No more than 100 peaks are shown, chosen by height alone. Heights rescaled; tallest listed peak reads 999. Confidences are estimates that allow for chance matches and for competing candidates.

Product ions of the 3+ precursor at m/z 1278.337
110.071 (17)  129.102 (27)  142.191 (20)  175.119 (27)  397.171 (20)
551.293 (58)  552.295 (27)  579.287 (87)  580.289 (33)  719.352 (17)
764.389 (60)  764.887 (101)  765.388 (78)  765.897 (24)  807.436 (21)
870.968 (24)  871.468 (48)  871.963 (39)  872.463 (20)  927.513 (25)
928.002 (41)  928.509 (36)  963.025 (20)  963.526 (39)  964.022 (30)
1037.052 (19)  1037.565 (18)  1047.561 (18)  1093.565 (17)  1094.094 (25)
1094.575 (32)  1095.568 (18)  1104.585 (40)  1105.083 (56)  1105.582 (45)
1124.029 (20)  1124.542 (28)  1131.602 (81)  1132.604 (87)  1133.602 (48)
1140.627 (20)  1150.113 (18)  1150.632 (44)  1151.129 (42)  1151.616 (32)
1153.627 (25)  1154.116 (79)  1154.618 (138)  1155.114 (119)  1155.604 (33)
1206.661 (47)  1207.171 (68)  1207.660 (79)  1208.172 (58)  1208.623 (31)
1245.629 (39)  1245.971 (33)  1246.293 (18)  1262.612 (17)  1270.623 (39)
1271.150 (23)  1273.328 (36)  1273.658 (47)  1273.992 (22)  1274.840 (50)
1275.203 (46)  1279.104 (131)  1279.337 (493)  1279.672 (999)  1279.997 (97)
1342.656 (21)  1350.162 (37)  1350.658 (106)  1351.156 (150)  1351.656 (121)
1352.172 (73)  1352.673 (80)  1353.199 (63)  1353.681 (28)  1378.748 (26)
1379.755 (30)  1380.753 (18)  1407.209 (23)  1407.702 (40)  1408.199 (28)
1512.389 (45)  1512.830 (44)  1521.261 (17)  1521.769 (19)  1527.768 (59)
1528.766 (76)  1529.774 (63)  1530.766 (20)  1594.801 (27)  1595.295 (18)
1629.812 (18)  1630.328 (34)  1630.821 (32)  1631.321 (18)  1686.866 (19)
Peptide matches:
* LVNKSGKEQDIVLNMFKFDVPPSDPGTSLVSLSDR - 0.60
Peak assignments: 764.887: y15++ M+1, 1132.604: y11+ M+1, 1131.602: y11+, 765.388: y15++ M+2, 1528.766: y15+ M+1, 1529.774: y15+ M+2, 764.389: y15++, 1527.768: y15+, 1133.602: y11+ M+2, 175.119: y1+, 1153.627: b20++, 1530.766: y15+ M+3

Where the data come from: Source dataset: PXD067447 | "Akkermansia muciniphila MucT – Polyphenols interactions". Sample source (organism): Akkermansia muciniphila ATCC BAA-835. Conditions of this sample: strain: MucT (ATCC BAA-835); material: cells; medium: basal medium; treatment: vehicle control; time: 21 h. Peptides were generated by digestion with trypsin. Fragmentation: HCD; instrument: Orbitrap Exploris 480.